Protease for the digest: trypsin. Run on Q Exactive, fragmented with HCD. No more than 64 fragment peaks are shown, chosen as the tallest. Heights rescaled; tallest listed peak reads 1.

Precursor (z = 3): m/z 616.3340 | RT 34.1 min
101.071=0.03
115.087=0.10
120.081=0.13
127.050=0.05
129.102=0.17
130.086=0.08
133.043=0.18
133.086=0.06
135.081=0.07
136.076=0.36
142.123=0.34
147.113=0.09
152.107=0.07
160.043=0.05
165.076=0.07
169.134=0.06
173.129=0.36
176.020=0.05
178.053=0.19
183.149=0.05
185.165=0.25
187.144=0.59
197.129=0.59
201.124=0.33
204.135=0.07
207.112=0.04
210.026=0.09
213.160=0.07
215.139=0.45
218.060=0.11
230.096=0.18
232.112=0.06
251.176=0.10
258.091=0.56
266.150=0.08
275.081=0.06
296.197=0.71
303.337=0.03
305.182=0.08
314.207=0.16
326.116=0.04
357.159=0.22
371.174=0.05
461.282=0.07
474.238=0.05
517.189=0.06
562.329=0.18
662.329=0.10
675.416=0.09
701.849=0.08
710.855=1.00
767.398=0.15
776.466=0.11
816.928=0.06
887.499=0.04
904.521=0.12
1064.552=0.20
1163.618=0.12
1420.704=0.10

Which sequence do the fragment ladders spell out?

For the precursor at m/z 616.3340 in charge state 3+, the neutral mass is 1845.980 Da.

Reading the y ions from the C-terminus, with water plus a proton (19.018) as the start:
y1 147.113: +128.095 = K
y2 204.135: +57.022 = G
y3 305.182: +101.047 = T
y4 461.282: +156.100 = R
y5 562.329: +101.047 = T
y6 675.416: +113.087 = L/I
y7 776.466: +101.050 = T
y8 904.521: +128.055 = Q
y9 1064.552: +160.031 = C(+57.02)
y10 1163.618: +99.066 = V
y12 1420.704: +257.086 = a gap that fits C(+57.02) + P, or E + Q (order open)
Delta (MH+ - last y): 426.28 = a stretch of undetermined residues

Stepping through the b ions from the N-terminus, beginning from a proton (1.007):
b2 215.139: +214.132 = a gap that fits L/I + T (order open)
b3 314.207: +99.068 = V

b 314.207 plus y 1420.704 differs from the neutral mass plus two protons by 113.08 = L/I

These singly charged ions give only part of the sequence: (214.132 Da)VL(257.086 Da)VC(+57.02)QTLTRTGK. Each L may be isoleucine.

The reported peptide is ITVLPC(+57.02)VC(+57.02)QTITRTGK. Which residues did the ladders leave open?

- IT: calculated 214.132, observed 214.132
- PC(+57.02): calculated 257.083, observed 257.086
Peptide mass: 1845.980 Da (calculated).

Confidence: 0.99
Peak labels: 710.855 y12++; 296.197 b3-H2O; 197.129 b2-H2O; 187.144 a2; 258.091 internal PC(+57.02); 215.139 b2; 173.129 internal TV-CO; 201.124 internal TV; 185.165 internal VL-CO; 357.159 internal PC(+57.02)V; 1064.552 y9; 230.096 internal PC(+57.02)-CO; 562.329 y5; 133.043 C(cam) immonium; 129.102 y1-H2O; 314.207 b3; 767.398 y13++; 904.521 y8; 1163.618 y10; 776.466 y7; 1420.704 y12; 662.329 y11++; 147.113 y1; 675.416 y6; 701.849 y12-H2O++; 130.086 y1-NH3; 305.182 y3; 461.282 y4; 213.160 internal VL; 204.135 y2; 517.189 internal PC(+57.02)VC(+57.02); 816.928 y14++; 371.174 internal LPC(+57.02); 887.499 y8-NH3; 101.071 Q immonium